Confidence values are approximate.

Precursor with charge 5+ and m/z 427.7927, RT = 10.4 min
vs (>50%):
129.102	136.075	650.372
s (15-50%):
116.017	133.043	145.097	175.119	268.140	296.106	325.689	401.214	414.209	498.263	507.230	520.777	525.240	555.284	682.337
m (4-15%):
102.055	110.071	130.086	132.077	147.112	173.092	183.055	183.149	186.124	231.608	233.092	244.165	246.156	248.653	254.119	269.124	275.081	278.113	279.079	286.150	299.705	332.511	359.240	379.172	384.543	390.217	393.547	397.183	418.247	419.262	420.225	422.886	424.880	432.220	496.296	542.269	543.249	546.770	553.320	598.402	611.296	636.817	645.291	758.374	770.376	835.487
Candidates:
  EREQC(cam)C(cam)YNC(cam)GKPGHLAR - 0.99
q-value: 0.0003; Order taken from the database: E1-R2, E3-Q4, G10-K11
Peak assignments:
| m/z | ion |
|---|---|
| 102.055 | a1+ |
| 110.071 | imm(H) |
| 133.043 | imm(C(cam)) |
| 136.075 | imm(Y) |
| 175.119 | y1+ |
| 186.124 | GK internal |
| 246.156 | y2+ |
| 248.653 | y4++ |
| 268.140 | b2-H2O+ |
| 269.124 | b2-NH3+ |
| 275.081 | NC(cam) internal |
| 278.113 | YN internal |
| 286.150 | b2+ |
| 325.689 | y6++ |
| 332.511 | y9+++ |
| 359.240 | y3+ |
| 397.183 | b3-H2O+ |
| 414.209 | REQ internal |
| 418.247 | y8++ |
| 424.880 | y11+++ |
| 496.296 | y4+ |
| 498.263 | y9++ |
| 525.240 | b4-H2O+ |
| 543.249 | b4+ |
| 546.770 | y10-NH3++ |
| 553.320 | y5+ |
| 555.284 | y10++ |
| 636.817 | y11++ |
| 650.372 | y6+ |
| 835.487 | y8+ |

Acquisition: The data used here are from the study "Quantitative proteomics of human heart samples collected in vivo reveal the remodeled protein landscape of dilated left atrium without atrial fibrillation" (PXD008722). This sample is of Homo sapiens origin. Experimental condition: material: right atrium biopsy; clinical group: mitral valve regurgitation; fraction: 9. The proteins were cleaved with trypsin. Fragment spectra were generated by HCD and measured on Q Exactive.